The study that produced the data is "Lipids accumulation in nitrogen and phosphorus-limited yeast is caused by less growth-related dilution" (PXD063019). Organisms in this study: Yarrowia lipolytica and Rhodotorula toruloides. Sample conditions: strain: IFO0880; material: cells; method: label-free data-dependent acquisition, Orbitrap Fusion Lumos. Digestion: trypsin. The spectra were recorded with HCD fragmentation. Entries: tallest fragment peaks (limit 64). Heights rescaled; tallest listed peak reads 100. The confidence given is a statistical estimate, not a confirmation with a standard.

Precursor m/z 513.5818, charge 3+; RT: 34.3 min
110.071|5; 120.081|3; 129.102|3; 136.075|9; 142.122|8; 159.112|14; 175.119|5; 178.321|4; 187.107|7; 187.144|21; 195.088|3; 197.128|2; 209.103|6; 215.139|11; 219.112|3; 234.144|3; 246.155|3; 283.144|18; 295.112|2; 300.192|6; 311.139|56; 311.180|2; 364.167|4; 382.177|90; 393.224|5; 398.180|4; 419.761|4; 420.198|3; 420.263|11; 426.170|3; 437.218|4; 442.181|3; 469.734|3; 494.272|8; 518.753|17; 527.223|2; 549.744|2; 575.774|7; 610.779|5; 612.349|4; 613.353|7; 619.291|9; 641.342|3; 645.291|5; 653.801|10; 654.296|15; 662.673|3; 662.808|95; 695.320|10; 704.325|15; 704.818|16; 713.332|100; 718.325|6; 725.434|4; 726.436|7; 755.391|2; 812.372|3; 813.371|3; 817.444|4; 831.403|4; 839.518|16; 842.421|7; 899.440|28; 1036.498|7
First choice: ITSSNHGSNFTFAR
Confidence: secure, 99%
Precursor mass error: -2.5 ppm
Bond coverage: 13 of 13
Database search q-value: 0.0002
Observed mass: 1537.724 Da
Stretches of unproven order: none
Annotated peaks: 110.071 H immonium; 120.081 F immonium; 175.119 y(1); 187.144 a(2); 195.088 internal HG; 197.128 b(2)-H2O; 215.139 b(2); 219.112 internal FA; 246.155 y(2); 393.224 y(3); 494.272 y(4); 518.753 y(9) 2+; 575.774 y(10) 2+; 610.779 y(11)-NH3 2+; 619.291 y(11) 2+; 641.342 y(5); 653.801 y(12)-H2O 2+; 654.296 y(12)-NH3 2+; 662.808 y(12) 2+; 704.325 y(13)-H2O 2+; 704.818 y(13)-NH3 2+; 713.332 y(13) 2+; 755.391 y(6); 842.421 y(7); 899.440 y(8); 1036.498 y(9)